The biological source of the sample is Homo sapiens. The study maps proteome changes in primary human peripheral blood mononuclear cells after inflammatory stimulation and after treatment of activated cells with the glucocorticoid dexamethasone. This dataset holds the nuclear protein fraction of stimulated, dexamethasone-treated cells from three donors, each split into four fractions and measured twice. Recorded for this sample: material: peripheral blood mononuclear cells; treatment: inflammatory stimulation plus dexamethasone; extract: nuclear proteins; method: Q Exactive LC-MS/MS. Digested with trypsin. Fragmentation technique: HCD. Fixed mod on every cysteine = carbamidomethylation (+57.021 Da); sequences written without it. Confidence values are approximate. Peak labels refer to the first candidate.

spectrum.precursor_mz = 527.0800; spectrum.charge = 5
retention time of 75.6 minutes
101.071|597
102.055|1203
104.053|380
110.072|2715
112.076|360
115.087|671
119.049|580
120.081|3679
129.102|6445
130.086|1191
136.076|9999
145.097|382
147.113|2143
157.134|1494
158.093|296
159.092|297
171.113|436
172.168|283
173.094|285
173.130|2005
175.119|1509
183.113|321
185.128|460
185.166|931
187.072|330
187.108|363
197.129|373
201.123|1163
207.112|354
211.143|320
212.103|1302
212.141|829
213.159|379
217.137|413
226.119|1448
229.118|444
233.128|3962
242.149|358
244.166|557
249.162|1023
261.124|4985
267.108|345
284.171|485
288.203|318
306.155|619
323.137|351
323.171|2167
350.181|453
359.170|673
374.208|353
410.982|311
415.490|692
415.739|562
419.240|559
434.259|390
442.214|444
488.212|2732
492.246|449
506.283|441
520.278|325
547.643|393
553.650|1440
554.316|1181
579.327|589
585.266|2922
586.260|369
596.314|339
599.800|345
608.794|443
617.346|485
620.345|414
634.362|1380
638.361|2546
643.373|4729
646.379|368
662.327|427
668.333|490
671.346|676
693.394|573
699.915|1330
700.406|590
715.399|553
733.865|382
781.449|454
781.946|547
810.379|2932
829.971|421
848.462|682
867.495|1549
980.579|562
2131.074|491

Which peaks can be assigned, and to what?
147.113 y1 +K | 284.171 y2 +H | 207.112 y3^2+ +E | 638.361 y5 +PK | 867.495 y7 +TK | 434.259 y7^2+ | 980.579 y8 +I | 643.373 y11^2+ +PAH | 699.915 y12^2+ +I | 781.449 y13^2+ +Y | 829.971 y14^2+ +P | 553.650 y14^3+ | 715.399 y18^3+ | 212.103 b2 +PN | 359.170 b3 +F | 488.212 b4 +E | 585.266 b5 +P | 810.379 b7 +PQ | 129.102 y1-H2O | 130.086 y1-NH3 | 620.345 y5-H2O | 634.362 y11-H2O^2+ | 211.143 IP internal | 226.119 PQ internal | 233.128 YP-CO internal | 261.124 YP internal | 267.108 EH internal | 306.155 PAH internal | 323.171 PPQ internal | 374.208 PYI internal | 419.240 IPAH internal | 101.071 Imm-Q | 102.055 Imm-E | 110.072 Imm-H | 120.081 Imm-F | 136.076 Imm-Y | 781.946 y13^2+ M+1

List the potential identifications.
1) PNFEPPQYPYIPAHITKPKEHK	99%

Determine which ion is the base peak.
What appears at m/z 136.076 is Imm-Y, namely the immonium ion of tyrosine.

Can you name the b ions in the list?
b2, b3, b4, b5 and b7.

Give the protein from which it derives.
Cleavage and polyadenylation specificity factor subunit 5 (NUDT21, O43809), residues 151 to 172.

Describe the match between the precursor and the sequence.
Error in ppm: -0.4 (calculated m/z 527.0802).